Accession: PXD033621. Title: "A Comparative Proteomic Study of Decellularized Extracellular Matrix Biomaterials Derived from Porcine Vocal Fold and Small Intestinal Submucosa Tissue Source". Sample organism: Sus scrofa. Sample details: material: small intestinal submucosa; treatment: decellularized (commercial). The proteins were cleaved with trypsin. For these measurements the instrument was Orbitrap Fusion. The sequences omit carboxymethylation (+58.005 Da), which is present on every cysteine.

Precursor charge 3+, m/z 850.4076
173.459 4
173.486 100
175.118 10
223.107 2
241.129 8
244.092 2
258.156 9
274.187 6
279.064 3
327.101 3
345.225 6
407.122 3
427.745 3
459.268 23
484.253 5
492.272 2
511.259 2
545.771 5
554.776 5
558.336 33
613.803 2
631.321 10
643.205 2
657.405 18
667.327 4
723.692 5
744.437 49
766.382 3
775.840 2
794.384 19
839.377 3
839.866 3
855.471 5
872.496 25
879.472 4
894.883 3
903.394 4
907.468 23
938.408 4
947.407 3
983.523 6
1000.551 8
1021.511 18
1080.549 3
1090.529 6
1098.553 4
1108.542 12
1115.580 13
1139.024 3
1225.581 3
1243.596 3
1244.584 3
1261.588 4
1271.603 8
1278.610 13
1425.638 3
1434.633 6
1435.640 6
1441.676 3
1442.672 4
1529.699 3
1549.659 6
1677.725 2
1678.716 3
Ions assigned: 175.12 is y1 +R; 274.19 is y2 +V; 345.23 is y3 +A; 459.27 is y4 +N; 558.34 is y5 +V; 657.41 is y6 +V; 744.44 is y7 +S; 872.50 is y8 +Q; 1000.55 is y9 +Q; 1115.58 is y10 +D; 1278.61 is y11 +M[Dioxidation]; 1441.68 is y12 +Y; 258.16 is b2 +TR; 484.25 is b4 +PE; 631.32 is b5 +F; 794.38 is b6 +Y; 907.47 is b7 +L; 1021.51 is b8 +N; 511.26 is b8(2+); 1108.54 is b9 +S; 554.78 is b9(2+); 1271.60 is b10 +Y; 1434.63 is b11 +M[Dioxidation]; 1549.66 is b12 +D; 1677.73 is b13 +Q; 903.39 is b14(2+) +Q; 855.47 is y8-NH3; 427.75 is y8-H2O(2+); 983.52 is y9-NH3; 492.27 is y9-NH3(2+); 1098.55 is y10-NH3; 1261.59 is y11-NH3; 241.13 is b2-NH3; 1090.53 is b9-H2O; 545.77 is b9-H2O(2+); 894.88 is b14-NH3(2+); 879.47 is a7; 1080.55 is a9; 244.09 is DQ internal; 279.06 is M[Dioxidation]D internal; 327.10 is YM[Dioxidation] internal; 407.12 is M[Dioxidation]DQ internal; 1435.64 is b11 13C; 1442.67 is y12 13C; 1678.72 is b13 13C
Best match: TRPEFYLNSYM[Dioxidation]DQQSVVNAVR (fairly high, 90%)
Modified residues: dioxidation on M11
Elemental formula: C110H169N31O37S
Monoisotopic mass: 2548.2016 Da
Error: -0.3 ppm
Matched intensity: 73%
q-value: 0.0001
Measured neutral mass: 2548.201 Da